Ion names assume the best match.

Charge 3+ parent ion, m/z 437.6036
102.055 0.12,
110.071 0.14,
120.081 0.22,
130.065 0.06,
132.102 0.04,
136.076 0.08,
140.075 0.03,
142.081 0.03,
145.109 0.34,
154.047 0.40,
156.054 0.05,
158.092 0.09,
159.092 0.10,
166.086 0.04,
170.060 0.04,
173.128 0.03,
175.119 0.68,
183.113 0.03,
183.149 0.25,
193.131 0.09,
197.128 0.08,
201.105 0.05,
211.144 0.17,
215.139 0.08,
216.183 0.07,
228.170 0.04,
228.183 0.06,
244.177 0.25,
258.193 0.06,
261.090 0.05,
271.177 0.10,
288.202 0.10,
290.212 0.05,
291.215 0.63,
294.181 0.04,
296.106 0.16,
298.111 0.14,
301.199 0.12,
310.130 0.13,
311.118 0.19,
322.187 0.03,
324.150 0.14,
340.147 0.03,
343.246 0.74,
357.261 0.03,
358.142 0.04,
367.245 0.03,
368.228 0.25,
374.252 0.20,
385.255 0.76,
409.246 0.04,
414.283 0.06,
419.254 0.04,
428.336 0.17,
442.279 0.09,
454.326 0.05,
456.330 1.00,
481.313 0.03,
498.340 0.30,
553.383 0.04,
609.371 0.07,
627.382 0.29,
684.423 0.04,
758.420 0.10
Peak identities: 175.119 y1, 288.202 y2, 385.255 y3, 193.131 y3 2+, 498.340 y4, 627.382 y5, 758.420 y6, 244.177 b1, 343.246 b2, 456.330 b3, 553.383 b4, 684.423 b5, 158.092 y1-NH3, 271.177 y2-NH3, 367.245 y3-H2O, 368.228 y3-NH3, 481.313 y4-NH3, 609.371 y5-H2O, 216.183 a1, 428.336 a3, 183.149 int. LP-CO, 211.144 int. LP, 261.090 int. ME, 358.142 int. PME, 102.055 imm. E, 145.109 cleaved tag
Candidate: (itraq4)-VVLPMELPIR, 0.99
Modifications: an iTRAQ 4-plex tag on the N-terminus | Mass error: -1.8 ppm | Bonds covered: 9 of 9 | Order taken from the database: none

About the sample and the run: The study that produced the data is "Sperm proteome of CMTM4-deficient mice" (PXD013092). The sample is from Mus musculus. The sample: material: sperm; itraq mix: Cmtm4 knockout and wild type. Digestion was done with trypsin. Spectra from Q Exactive.